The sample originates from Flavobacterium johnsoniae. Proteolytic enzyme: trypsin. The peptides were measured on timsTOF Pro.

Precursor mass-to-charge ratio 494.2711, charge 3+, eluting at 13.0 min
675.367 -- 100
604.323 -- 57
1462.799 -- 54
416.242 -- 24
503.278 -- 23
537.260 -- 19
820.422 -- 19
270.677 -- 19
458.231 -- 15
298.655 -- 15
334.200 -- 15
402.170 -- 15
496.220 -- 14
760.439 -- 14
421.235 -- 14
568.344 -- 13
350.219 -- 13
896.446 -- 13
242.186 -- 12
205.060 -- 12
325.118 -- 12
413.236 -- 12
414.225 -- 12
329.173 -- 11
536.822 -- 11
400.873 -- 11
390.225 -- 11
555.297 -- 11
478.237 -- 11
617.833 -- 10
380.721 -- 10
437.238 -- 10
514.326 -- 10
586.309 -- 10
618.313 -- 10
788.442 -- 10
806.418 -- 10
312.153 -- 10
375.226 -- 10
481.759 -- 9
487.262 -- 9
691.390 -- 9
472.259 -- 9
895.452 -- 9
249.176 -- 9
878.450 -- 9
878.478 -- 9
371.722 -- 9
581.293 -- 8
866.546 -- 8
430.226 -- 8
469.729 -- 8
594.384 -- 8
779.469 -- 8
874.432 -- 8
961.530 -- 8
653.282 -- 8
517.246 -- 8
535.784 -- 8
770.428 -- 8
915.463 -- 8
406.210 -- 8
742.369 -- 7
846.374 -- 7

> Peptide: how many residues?
13 amino acid residues.

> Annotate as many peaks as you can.
375.226 y3 +EVK | 503.278 y4 +Q | 604.323 y5 +T | 675.367 y6 +A | 895.452 y8 +GY | 618.313 b11++ | 586.309 y5-H2O | 820.422 y7-H2O | 568.344 b5-H2O | 788.442 b7-H2O

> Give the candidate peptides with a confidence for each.
EKKSLGYATQEVK
Match probability: 99%
Could also be: n/a

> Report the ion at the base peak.
m/z 675.367 is y6: the last 6 residues (ATQEVK), charge 1+.